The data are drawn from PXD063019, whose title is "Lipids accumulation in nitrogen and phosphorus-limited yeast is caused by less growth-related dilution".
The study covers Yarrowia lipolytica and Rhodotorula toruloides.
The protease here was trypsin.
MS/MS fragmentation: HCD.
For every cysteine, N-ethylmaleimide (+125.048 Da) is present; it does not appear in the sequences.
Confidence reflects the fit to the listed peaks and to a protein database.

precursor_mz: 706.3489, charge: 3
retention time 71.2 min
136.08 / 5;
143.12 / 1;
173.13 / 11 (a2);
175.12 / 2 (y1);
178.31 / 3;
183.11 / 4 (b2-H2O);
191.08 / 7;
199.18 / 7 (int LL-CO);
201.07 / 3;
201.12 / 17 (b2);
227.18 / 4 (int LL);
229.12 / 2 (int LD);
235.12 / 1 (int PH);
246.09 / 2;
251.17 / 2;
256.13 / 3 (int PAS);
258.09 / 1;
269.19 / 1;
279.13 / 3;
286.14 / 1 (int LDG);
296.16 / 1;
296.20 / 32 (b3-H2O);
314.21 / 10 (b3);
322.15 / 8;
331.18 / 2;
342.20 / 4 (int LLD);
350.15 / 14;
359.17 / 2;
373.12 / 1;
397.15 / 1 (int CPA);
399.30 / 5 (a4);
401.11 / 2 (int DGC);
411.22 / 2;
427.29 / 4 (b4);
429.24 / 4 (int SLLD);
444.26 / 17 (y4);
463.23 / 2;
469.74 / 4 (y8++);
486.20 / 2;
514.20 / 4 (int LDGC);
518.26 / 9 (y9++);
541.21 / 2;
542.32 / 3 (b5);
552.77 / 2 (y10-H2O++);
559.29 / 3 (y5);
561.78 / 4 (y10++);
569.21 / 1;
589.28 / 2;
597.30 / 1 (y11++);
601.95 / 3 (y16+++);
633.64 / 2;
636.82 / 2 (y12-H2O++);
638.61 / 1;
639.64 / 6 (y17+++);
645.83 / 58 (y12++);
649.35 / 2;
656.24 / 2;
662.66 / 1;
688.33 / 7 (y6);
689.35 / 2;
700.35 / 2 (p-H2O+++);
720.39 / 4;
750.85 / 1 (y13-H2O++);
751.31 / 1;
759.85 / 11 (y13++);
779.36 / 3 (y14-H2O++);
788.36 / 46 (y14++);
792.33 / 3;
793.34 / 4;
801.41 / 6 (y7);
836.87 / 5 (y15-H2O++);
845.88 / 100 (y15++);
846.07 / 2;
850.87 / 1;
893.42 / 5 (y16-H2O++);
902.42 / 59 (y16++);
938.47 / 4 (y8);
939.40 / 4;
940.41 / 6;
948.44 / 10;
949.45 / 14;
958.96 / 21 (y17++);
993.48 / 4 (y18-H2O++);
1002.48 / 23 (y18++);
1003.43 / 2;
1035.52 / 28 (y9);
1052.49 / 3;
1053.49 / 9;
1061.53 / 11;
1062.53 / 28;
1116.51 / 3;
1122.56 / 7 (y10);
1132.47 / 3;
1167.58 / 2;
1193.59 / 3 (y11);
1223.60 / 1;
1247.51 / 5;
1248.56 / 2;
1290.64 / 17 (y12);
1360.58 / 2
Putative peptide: ISLLDGCPASPHLEDTPAR [0.99]
Precursor error: -0.5 ppm
Share of listed intensity explained: 75%
Backbone bonds with an ion: 16 of 18
Protein's organism: Rhodotorula toruloides
Order not shown by the fragments: T16-A18
Likely interfering peptide: YWLCAATSSGVK (2+, m/z 705.84): b2 = 350.15, b3 = 463.23, y7 = 649.35, y8 = 720.39, y9 = 948.44, y10 = 1061.53